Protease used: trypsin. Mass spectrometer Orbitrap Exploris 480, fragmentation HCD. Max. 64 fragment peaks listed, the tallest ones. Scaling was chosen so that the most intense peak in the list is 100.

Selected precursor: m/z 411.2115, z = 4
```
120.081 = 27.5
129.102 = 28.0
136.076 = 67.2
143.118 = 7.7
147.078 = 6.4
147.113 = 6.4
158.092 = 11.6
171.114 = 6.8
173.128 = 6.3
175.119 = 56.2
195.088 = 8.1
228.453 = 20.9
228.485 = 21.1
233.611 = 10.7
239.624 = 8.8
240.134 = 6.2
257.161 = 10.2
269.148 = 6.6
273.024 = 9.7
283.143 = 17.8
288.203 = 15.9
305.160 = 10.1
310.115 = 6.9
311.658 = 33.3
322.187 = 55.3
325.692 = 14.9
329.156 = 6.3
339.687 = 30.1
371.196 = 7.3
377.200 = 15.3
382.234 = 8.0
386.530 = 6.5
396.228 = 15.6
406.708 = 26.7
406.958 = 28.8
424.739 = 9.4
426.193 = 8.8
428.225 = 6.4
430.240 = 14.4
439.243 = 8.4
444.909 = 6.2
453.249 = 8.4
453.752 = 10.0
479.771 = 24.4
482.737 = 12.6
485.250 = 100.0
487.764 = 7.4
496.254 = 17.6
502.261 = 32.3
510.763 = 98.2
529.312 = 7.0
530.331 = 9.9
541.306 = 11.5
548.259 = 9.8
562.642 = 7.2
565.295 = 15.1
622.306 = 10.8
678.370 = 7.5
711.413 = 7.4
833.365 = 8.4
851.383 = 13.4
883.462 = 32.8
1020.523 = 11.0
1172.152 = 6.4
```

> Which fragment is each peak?
120.081: Imm-F; 136.076: Imm-Y; 143.118: int LG-CO; 158.092: y1-NH3; 171.114: int LG; 175.119: y1; 195.088: b2; 233.611: b4(2+); 283.143: b5(2+); 305.160: y2-NH3; 310.115: b3; 311.658: y4(2+); 322.187: y2; 329.156: int GDR; 339.687: b6(2+); 386.530: b11(3+); 396.228: b7(2+); 406.708: p-H2O(4+); 406.958: p-NH3(4+); 424.739: b8(2+); 426.193: y7(2+); 428.225: int GDRV; 444.909: y11(3+); 453.249: b9(2+); 482.737: y8(2+); 485.250: y3; 502.261: y13(3+); 510.763: b10(2+); 548.259: b5-NH3; 622.306: y4; 678.370: b6; 833.365: y7-H2O; 851.383: y7; 1020.523: b10

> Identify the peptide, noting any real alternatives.
- HGDRVILGGDHYFR | 99%

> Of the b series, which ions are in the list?
b2, b3, b4, b5, b6, b7, b8, b9, b10 and b11.

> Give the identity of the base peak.
m/z 485.250, ion y3, the last 3 residues (YFR), charge 1+.

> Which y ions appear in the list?
y1, y2, y3, y4, y7, y8, y11 and y13.